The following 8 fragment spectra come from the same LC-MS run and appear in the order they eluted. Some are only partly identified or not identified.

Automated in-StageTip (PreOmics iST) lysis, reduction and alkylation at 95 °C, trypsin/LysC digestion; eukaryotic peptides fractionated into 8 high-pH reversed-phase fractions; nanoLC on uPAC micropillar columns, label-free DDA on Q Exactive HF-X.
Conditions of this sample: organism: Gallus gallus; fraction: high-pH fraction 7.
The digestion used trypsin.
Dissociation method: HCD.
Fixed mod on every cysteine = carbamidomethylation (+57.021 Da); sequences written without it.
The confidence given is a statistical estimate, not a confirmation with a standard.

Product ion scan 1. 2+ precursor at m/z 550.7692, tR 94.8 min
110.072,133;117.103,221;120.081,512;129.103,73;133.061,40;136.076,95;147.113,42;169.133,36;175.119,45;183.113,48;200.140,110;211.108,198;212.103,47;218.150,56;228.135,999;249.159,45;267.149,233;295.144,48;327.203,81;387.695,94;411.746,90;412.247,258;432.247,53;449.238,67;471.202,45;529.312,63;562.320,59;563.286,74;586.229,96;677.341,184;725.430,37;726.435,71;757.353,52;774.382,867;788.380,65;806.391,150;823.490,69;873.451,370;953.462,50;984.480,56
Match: FFEN[Deamidated]LSGTGK (prob. 0.95)
Explained peaks:
110.072,133 <unassigned>;117.103,221 <unassigned>;120.081,512 <Imm-F>;129.103,73 <y1-H2O>;133.061,40 <unassigned>;136.076,95 <unassigned>;147.113,42 <y1>;169.133,36 <unassigned>;175.119,45 <unassigned>;183.113,48 <unassigned>;200.140,110 <unassigned>;211.108,198 <unassigned>;212.103,47 <unassigned>;218.150,56 <unassigned>;228.135,999 <unassigned>;249.159,45 <unassigned>;267.149,233 <a2>;295.144,48 <b2>;327.203,81 <unassigned>;387.695,94 <unassigned>;411.746,90 <unassigned>;412.247,258 <unassigned>;432.247,53 <unassigned>;449.238,67 <y5>;471.202,45 <unassigned>;529.312,63 <unassigned>;562.320,59 <y6>;563.286,74 <unassigned>;586.229,96 <unassigned>;677.341,184 <y7>;725.430,37 <unassigned>;726.435,71 <unassigned>;757.353,52 <unassigned>;774.382,867 <unassigned>;788.380,65 <y8-H2O>;806.391,150 <y8>;823.490,69 <unassigned>;873.451,370 <unassigned>;953.462,50 <y9>;984.480,56 <unassigned>

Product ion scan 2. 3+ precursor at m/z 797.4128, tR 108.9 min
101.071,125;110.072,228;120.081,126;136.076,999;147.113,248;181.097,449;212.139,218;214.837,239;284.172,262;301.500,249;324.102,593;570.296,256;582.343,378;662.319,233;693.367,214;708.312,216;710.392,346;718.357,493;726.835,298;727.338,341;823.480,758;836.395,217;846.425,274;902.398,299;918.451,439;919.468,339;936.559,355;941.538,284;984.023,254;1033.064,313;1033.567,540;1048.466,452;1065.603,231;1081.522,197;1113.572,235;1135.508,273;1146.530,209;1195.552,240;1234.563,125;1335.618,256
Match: YCVERPIYNQEILQGQLHK isolated at M+2 (prob. 0.99)
Explained peaks:
101.071,125 <Imm-Q>;110.072,228 <Imm-H>;120.081,126 <unassigned>;136.076,999 <Imm-Y>;147.113,248 <y1>;181.097,449 <unassigned>;212.139,218 <unassigned>;214.837,239 <unassigned>;284.172,262 <y2>;301.500,249 <unassigned>;324.102,593 <b2>;570.296,256 <unassigned>;582.343,378 <y5>;662.319,233 <b10++>;693.367,214 <y6-NH3>;708.312,216 <b5>;710.392,346 <y6>;718.357,493 <unassigned>;726.835,298 <b11++>;727.338,341 <b11++ M+1>;823.480,758 <y7>;836.395,217 <unassigned>;846.425,274 <unassigned>;902.398,299 <unassigned>;918.451,439 <b7>;919.468,339 <unassigned>;936.559,355 <y8>;941.538,284 <unassigned>;984.023,254 <unassigned>;1033.064,313 <y17++>;1033.567,540 <y17++ M+1>;1048.466,452 <unassigned>;1065.603,231 <y9>;1081.522,197 <b8>;1113.572,235 <unassigned>;1135.508,273 <unassigned>;1146.530,209 <unassigned>;1195.552,240 <b9>;1234.563,125 <unassigned>;1335.618,256 <unassigned>

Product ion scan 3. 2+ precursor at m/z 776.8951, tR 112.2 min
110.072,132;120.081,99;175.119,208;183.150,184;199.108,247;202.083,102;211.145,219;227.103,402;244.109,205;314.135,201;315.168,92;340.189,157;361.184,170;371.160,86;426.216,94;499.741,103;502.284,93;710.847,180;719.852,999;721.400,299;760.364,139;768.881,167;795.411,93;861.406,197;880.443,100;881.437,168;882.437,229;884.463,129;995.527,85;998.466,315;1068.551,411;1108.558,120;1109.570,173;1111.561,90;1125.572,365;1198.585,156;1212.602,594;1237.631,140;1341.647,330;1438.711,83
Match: IPESGPSYGFQLTR isolated at M+1 (prob. 0.99)
Explained peaks:
110.072,132 <unassigned>;120.081,99 <Imm-F>;175.119,208 <y1>;183.150,184 <a2>;199.108,247 <int(PE-CO)>;202.083,102 <unassigned>;211.145,219 <b2>;227.103,402 <int(PE)>;244.109,205 <unassigned>;314.135,201 <int(PES)>;315.168,92 <unassigned>;340.189,157 <b3>;361.184,170 <unassigned>;371.160,86 <int(PESG)>;426.216,94 <unassigned>;499.741,103 <unassigned>;502.284,93 <unassigned>;710.847,180 <y13-H2O++>;719.852,999 <y13++>;721.400,299 <y6>;760.364,139 <unassigned>;768.881,167 <unassigned>;795.411,93 <unassigned>;861.406,197 <unassigned>;880.443,100 <unassigned>;881.437,168 <unassigned>;882.437,229 <unassigned>;884.463,129 <y7>;995.527,85 <unassigned>;998.466,315 <unassigned>;1068.551,411 <y9>;1108.558,120 <unassigned>;1109.570,173 <unassigned>;1111.561,90 <unassigned>;1125.572,365 <y10>;1198.585,156 <unassigned>;1212.602,594 <y11>;1237.631,140 <unassigned>;1341.647,330 <y12>;1438.711,83 <y13>

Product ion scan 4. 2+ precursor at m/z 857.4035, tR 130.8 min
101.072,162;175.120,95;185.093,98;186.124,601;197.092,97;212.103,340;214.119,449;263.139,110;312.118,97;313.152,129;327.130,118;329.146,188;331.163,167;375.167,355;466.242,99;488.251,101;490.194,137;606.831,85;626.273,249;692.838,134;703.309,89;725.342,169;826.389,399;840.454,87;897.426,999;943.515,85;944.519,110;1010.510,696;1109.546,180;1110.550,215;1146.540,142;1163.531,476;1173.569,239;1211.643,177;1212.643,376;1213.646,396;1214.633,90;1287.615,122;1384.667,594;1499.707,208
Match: NVDPNYIATVCGSFR isolated at M+1 (prob. 0.90)
Explained peaks:
101.072,162 <unassigned>;175.120,95 <y1>;185.093,98 <unassigned>;186.124,601 <a2>;197.092,97 <b2-NH3>;212.103,340 <int(PN)>;214.119,449 <b2>;263.139,110 <unassigned>;312.118,97 <b3-NH3>;313.152,129 <unassigned>;327.130,118 <int(DPN)>;329.146,188 <b3>;331.163,167 <unassigned>;375.167,355 <int(PNY)>;466.242,99 <y4>;488.251,101 <int(PNYI)>;490.194,137 <int(DPNY)>;606.831,85 <unassigned>;626.273,249 <y5>;692.838,134 <y12++>;703.309,89 <b6>;725.342,169 <y6>;826.389,399 <y7>;840.454,87 <unassigned>;897.426,999 <y8>;943.515,85 <unassigned>;944.519,110 <unassigned>;1010.510,696 <y9>;1109.546,180 <unassigned>;1110.550,215 <unassigned>;1146.540,142 <unassigned>;1163.531,476 <unassigned>;1173.569,239 <y10>;1211.643,177 <unassigned>;1212.643,376 <unassigned>;1213.646,396 <unassigned>;1214.633,90 <unassigned>;1287.615,122 <y11>;1384.667,594 <y12>;1499.707,208 <y13>

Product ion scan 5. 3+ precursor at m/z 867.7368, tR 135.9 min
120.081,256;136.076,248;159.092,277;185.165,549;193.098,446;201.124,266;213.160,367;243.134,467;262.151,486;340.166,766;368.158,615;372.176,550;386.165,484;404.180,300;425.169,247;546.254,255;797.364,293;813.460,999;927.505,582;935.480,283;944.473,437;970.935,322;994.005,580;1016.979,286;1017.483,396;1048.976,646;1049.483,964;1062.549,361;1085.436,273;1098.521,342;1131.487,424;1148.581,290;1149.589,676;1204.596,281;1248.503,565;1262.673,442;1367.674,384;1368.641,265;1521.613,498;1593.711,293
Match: SGSTAVGVM[Oxidation]ISPEHVYFINCGDSR isolated at M+2 (prob. 0.90)
Explained peaks:
120.081,256 <Imm-F>;136.076,248 <Imm-Y>;159.092,277 <unassigned>;185.165,549 <unassigned>;193.098,446 <unassigned>;201.124,266 <unassigned>;213.160,367 <unassigned>;243.134,467 <unassigned>;262.151,486 <y2>;340.166,766 <unassigned>;368.158,615 <unassigned>;372.176,550 <unassigned>;386.165,484 <b5-H2O>;404.180,300 <b5>;425.169,247 <unassigned>;546.254,255 <unassigned>;797.364,293 <y13++>;813.460,999 <unassigned>;927.505,582 <unassigned>;935.480,283 <unassigned>;944.473,437 <unassigned>;970.935,322 <y16++>;994.005,580 <unassigned>;1016.979,286 <y18-CH4SO++>;1017.483,396 <y18-CH4SO++ M+1>;1048.976,646 <y18++>;1049.483,964 <y18++ M+1>;1062.549,361 <unassigned>;1085.436,273 <unassigned>;1098.521,342 <y19++>;1131.487,424 <y9>;1148.581,290 <unassigned>;1149.589,676 <unassigned>;1204.596,281 <unassigned>;1248.503,565 <unassigned>;1262.673,442 <unassigned>;1367.674,384 <unassigned>;1368.641,265 <unassigned>;1521.613,498 <unassigned>;1593.711,293 <y13>

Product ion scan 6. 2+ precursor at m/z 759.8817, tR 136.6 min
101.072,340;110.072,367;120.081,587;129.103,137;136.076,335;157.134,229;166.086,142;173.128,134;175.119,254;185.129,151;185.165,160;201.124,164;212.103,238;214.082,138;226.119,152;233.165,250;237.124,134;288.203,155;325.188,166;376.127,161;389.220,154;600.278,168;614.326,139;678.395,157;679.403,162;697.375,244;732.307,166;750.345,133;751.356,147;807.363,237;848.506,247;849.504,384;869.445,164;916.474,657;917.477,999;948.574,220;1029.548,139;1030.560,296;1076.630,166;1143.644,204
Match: SCGALLPEVLSSER isolated at M+1 (prob. 0.55)
Explained peaks:
101.072,340 <unassigned>;110.072,367 <unassigned>;120.081,587 <unassigned>;129.103,137 <unassigned>;136.076,335 <unassigned>;157.134,229 <unassigned>;166.086,142 <unassigned>;173.128,134 <unassigned>;175.119,254 <y1>;185.129,151 <unassigned>;185.165,160 <unassigned>;201.124,164 <unassigned>;212.103,238 <unassigned>;214.082,138 <unassigned>;226.119,152 <unassigned>;233.165,250 <unassigned>;237.124,134 <unassigned>;288.203,155 <unassigned>;325.188,166 <unassigned>;376.127,161 <b4>;389.220,154 <unassigned>;600.278,168 <unassigned>;614.326,139 <unassigned>;678.395,157 <unassigned>;679.403,162 <unassigned>;697.375,244 <unassigned>;732.307,166 <unassigned>;750.345,133 <unassigned>;751.356,147 <unassigned>;807.363,237 <unassigned>;848.506,247 <unassigned>;849.504,384 <unassigned>;869.445,164 <unassigned>;916.474,657 <y8>;917.477,999 <y8 M+1>;948.574,220 <unassigned>;1029.548,139 <y9>;1030.560,296 <y9 M+1>;1076.630,166 <unassigned>;1143.644,204 <unassigned>

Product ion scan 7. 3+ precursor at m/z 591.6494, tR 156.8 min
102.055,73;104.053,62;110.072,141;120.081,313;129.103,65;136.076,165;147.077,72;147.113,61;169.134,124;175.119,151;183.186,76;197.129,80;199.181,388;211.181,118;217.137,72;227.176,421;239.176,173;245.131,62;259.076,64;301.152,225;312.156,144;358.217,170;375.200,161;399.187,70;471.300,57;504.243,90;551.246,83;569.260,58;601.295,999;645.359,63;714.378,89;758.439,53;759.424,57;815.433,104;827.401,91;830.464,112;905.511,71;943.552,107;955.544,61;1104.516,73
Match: ILMLPVDSSTLPEAER isolated at M+2 (prob. 0.99)
Explained peaks:
102.055,73 <Imm-E>;104.053,62 <Imm-M>;110.072,141 <unassigned>;120.081,313 <unassigned>;129.103,65 <unassigned>;136.076,165 <unassigned>;147.077,72 <unassigned>;147.113,61 <unassigned>;169.134,124 <int(PV-CO)>;175.119,151 <y1>;183.186,76 <unassigned>;197.129,80 <int(PV)>;199.181,388 <a2>;211.181,118 <unassigned>;217.137,72 <int(LM-CO)>;227.176,421 <b2>;239.176,173 <unassigned>;245.131,62 <int(LM)>;259.076,64 <unassigned>;301.152,225 <y5++>;312.156,144 <int(PVD)>;358.217,170 <b3>;375.200,161 <y3>;399.187,70 <int(PVDS)>;471.300,57 <b4>;504.243,90 <y4>;551.246,83 <unassigned>;569.260,58 <unassigned>;601.295,999 <y5>;645.359,63 <unassigned>;714.378,89 <y6>;758.439,53 <unassigned>;759.424,57 <unassigned>;815.433,104 <y7>;827.401,91 <unassigned>;830.464,112 <unassigned>;905.511,71 <unassigned>;943.552,107 <unassigned>;955.544,61 <unassigned>;1104.516,73 <y10>

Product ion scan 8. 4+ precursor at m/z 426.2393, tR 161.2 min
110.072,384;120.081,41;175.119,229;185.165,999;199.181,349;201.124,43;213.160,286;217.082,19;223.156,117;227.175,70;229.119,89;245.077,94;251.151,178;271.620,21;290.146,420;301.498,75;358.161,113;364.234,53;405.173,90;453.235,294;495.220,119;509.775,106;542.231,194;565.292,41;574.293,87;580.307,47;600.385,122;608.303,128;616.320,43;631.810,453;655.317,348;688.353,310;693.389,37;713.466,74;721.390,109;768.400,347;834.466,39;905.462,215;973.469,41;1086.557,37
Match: LVILDEIHLLHDDR isolated at M+1 (prob. 0.70); LIVLDEIHLLHDDR isolated at M+1 (prob. 0.30)
Explained peaks (best match):
110.072,384 <Imm-H>;120.081,41 <unassigned>;175.119,229 <y1>;185.165,999 <a2>;199.181,349 <int(IL-CO)>;201.124,43 <int(LD-CO)>;213.160,286 <b2>;217.082,19 <int(DE-CO)>;223.156,117 <int(IH-CO)>;227.175,70 <int(IL)>;229.119,89 <int(LD)>;245.077,94 <int(DE)>;251.151,178 <int(IH)>;271.620,21 <y4++>;290.146,420 <y2>;301.498,75 <unassigned>;358.161,113 <int(LDE)>;364.234,53 <int(IHL)>;405.173,90 <y3>;453.235,294 <y7++>;495.220,119 <int(DEIH)>;509.775,106 <y8++>;542.231,194 <y4>;565.292,41 <y9-H2O++>;574.293,87 <y9++>;580.307,47 <unassigned>;600.385,122 <unassigned>;608.303,128 <unassigned>;616.320,43 <unassigned>;631.810,453 <y10++>;655.317,348 <y5>;688.353,310 <y11++>;693.389,37 <unassigned>;713.466,74 <unassigned>;721.390,109 <unassigned>;768.400,347 <y6>;834.466,39 <unassigned>;905.462,215 <y7>;973.469,41 <unassigned>;1086.557,37 <unassigned>